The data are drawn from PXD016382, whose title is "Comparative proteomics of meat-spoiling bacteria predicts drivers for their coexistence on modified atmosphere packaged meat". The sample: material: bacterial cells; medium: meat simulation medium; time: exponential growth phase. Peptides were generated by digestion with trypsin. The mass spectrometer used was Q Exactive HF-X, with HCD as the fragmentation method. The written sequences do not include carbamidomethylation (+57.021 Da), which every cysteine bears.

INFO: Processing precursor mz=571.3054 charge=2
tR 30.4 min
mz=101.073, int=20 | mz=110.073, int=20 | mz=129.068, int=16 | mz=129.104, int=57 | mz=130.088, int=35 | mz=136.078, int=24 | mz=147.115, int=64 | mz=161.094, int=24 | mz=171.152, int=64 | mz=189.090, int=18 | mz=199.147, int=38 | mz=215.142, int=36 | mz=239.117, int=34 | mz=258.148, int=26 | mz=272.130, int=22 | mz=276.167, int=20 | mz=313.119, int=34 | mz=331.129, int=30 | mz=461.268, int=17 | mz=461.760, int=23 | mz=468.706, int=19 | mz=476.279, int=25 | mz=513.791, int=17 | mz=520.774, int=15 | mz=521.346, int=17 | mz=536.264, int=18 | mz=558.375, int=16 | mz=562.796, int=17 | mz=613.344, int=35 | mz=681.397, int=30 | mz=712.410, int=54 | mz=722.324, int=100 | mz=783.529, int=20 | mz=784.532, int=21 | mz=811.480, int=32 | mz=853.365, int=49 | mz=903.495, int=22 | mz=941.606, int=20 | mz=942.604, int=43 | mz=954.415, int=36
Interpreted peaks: y(1) = 147.115, y(1)-NH3 = 130.088, b(2) = 239.117, y(2)-NH3 = 258.148, y(8) = 903.495, immonium H = 110.073, y(9)²⁺ = 520.774
Hits:
1. THDAETVLQK | less likely
Precursor neutral mass: 1140.596 Da